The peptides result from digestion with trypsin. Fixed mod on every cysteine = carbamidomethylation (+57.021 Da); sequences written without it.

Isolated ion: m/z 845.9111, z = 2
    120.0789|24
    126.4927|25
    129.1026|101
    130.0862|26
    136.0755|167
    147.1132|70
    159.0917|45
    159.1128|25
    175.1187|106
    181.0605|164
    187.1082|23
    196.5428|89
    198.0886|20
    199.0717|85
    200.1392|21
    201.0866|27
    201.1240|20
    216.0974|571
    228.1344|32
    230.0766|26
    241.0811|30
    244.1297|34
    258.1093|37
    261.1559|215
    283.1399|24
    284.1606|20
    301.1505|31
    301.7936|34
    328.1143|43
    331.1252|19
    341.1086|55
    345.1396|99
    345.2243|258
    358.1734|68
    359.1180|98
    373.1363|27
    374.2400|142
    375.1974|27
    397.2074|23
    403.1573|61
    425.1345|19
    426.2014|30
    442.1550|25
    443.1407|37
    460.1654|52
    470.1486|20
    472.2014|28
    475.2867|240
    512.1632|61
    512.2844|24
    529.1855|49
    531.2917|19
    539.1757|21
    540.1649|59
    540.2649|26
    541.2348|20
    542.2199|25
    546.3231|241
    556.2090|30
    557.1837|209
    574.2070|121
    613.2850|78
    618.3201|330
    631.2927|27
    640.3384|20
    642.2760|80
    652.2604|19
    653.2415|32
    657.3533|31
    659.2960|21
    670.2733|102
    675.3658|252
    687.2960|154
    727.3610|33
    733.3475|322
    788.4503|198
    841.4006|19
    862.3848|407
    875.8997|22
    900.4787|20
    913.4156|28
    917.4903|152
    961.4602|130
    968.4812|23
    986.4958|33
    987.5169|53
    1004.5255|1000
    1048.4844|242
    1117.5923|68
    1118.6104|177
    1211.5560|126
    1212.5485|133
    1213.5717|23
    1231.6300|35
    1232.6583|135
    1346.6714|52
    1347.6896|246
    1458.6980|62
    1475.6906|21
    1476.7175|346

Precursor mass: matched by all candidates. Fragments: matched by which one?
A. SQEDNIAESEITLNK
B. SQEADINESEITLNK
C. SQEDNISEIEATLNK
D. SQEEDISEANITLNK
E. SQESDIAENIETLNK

C, i.e. SQEDNISEIEATLNK.

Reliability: 0.99
Assignments: 129.10 y1-H2O | 130.09 y1-NH3 | 147.11 y1 | 198.09 b2-H2O | 199.07 b2-NH3 | 200.14 int NI-CO | 201.09 int EA | 201.12 int IS | 216.10 b2 | 228.13 int NI | 230.08 int DN | 244.13 y2-NH3 | 258.11 int QE | 261.16 y2 | 328.11 b3-NH3 | 341.11 int EDN-H2O | 345.14 b3 | 359.12 int EDN | 373.14 int QED | 374.24 y3 | 442.16 b4-H2O | 443.14 b4-NH3 | 460.17 b4 | 472.20 int EDNI | 475.29 y4 | 546.32 y5 | 557.18 b5-NH3 | 574.21 b5 | 657.35 y6-H2O | 659.30 a6 | 670.27 b6-NH3 | 675.37 y6 | 687.30 b6 | 788.45 y7 | 917.49 y8 | 1004.53 y9 | 1117.59 y10 | 1346.67 y12 | 1458.70 y13-NH3
Apparently also in the isolation window: NSVGVAEEPNTGGIYSVENSADGIR/3 at m/z 845.74, with 175.12 y1 | 301.15 b3 | 345.22 y3 | 358.17 b4 | 618.32 y6 | 1212.55 b13